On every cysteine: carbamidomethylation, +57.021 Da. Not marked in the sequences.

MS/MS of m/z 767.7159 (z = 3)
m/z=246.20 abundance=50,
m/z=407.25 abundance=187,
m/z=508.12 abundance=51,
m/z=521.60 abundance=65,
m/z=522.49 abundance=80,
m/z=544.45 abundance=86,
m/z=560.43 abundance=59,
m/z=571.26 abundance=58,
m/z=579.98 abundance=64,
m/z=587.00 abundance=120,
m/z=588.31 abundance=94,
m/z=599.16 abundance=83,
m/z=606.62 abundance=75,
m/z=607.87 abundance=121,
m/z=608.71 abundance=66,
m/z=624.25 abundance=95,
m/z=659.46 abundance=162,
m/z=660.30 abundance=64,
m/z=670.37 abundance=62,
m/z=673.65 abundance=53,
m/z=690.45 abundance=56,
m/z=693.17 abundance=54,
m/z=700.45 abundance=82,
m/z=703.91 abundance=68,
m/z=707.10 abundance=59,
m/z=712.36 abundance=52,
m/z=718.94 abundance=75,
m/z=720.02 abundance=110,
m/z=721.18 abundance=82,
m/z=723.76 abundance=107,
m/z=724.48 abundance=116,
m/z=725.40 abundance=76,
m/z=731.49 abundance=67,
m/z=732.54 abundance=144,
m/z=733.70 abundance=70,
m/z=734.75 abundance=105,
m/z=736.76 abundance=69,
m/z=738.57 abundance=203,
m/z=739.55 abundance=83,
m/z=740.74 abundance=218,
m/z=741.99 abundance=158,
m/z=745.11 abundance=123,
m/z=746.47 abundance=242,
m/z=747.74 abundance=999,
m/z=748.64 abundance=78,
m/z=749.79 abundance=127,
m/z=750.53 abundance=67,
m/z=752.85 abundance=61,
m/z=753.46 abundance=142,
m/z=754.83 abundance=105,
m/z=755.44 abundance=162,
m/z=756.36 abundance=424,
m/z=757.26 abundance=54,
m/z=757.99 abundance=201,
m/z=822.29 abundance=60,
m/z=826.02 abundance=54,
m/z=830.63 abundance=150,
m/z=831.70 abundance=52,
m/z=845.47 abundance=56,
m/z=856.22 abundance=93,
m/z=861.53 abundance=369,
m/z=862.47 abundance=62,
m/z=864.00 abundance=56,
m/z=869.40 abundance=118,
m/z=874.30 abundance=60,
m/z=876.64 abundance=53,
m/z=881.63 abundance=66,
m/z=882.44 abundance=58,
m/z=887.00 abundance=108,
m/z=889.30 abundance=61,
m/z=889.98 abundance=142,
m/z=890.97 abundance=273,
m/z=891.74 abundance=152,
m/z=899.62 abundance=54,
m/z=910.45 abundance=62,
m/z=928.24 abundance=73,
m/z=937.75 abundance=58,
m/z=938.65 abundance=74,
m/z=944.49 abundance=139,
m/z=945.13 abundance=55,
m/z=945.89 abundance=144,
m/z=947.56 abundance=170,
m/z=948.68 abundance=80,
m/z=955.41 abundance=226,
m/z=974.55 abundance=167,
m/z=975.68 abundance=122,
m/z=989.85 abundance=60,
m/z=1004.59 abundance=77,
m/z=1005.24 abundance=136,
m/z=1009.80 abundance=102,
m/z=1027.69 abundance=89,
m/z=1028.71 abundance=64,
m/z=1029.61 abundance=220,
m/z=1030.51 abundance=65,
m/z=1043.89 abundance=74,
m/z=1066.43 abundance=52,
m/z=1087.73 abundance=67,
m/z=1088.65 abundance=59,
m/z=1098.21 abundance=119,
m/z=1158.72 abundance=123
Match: (carb)-QNKDLMELQALIDSHFEAR
Confidence: low
Runners-up: QNK(carb)DLMELQALIDSHFEAR (low)
The peaks do not settle the modification site.
Measured neutral mass: 2300.126 Da
Annotation under the best match:
y2 246.20
y4 522.49
y5 659.46
y6 746.47
y7 861.53
y8 974.55
y9 1087.73
y9++ 544.45
y10 1158.72
y10++ 579.98
y12++ 700.45
y14++ 830.63
y15++ 887.00
y16++ 944.49
b10++ 607.87
b6-H2O 755.44
b6-NH3 or y13-H2O++ 756.36
y5 iso1 660.30
y7 iso1 862.47
y8 iso1 975.68

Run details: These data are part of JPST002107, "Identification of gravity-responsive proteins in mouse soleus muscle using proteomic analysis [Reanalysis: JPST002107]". The material is from Mus musculus. The peptides result from digestion with trypsin. Fragmentation by CID; spectra measured on LTQ Orbitrap Elite. Fragment masses are of low resolution, good to about 0.5 m/z.